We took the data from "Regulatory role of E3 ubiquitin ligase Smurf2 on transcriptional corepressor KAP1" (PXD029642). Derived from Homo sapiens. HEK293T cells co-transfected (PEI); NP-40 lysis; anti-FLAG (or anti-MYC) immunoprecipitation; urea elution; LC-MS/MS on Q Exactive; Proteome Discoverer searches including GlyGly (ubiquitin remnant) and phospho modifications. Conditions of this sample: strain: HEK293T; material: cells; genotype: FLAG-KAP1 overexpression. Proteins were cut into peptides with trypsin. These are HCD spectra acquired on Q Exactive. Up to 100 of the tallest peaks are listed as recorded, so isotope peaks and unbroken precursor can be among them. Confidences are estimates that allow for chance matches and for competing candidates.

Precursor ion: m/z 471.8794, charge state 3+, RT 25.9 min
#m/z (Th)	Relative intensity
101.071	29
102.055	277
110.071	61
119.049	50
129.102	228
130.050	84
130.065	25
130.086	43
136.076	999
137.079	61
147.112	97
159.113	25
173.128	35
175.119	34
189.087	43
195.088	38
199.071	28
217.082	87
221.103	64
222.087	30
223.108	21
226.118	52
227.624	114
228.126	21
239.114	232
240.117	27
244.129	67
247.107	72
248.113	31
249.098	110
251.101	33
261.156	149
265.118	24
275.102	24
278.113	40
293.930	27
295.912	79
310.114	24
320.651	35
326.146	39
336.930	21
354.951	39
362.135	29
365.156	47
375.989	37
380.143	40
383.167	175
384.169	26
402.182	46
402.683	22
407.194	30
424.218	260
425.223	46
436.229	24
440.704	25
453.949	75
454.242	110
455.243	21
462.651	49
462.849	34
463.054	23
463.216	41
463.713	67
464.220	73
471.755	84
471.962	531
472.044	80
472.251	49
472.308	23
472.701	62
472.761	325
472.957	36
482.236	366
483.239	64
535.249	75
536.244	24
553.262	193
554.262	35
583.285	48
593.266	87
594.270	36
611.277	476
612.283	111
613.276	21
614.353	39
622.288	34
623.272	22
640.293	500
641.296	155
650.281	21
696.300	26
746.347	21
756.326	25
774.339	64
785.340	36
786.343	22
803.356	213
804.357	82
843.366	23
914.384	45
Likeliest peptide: THSGVEYSEYNK
Reliability: 0.99
Competing matches: none
Error: -3.1 ppm
Explained intensity: 70%
Protein: Zinc finger protein 1 homolog (ZFP1, Q6P2D0)
Ion assignments:
mz,ion
147.11,y1
261.16,y2
424.22,y3
553.26,y4
640.29,y5
320.65,y5^2+
803.36,y6
402.18,y6^2+
239.11,b2
326.15,b3
383.17,b4
482.24,b5
611.28,b6
774.34,b7
129.10,y1-H2O
130.09,y1-NH3
244.13,y2-NH3
407.19,y3-NH3
535.25,y4-H2O
622.29,y5-H2O
623.27,y5-NH3
785.34,y6-H2O
914.38,y7-H2O
221.10,b2-H2O
365.16,b4-H2O
464.22,b5-H2O
593.27,b6-H2O
756.33,b7-H2O
843.37,b8-H2O
454.24,a5
583.29,a6
746.35,a7
189.09,internal SE-CO
199.07,internal SE-H2O
217.08,internal SE
223.11,internal YS-CO
251.10,internal YS
278.11,internal YN
362.14,internal EYS-H2O
380.14,internal EYS
102.06,imm(E)
110.07,imm(H)
136.08,imm(Y)
137.08,imm(Y) isotope
240.12,b2 isotope
384.17,b4 isotope
402.68,y6^2+ isotope
425.22,y3 isotope
455.24,a5 isotope
483.24,b5 isotope
554.26,y4 isotope
594.27,b6-H2O isotope
612.28,b6 isotope
641.30,y5 isotope
786.34,y6-H2O isotope
804.36,y6 isotope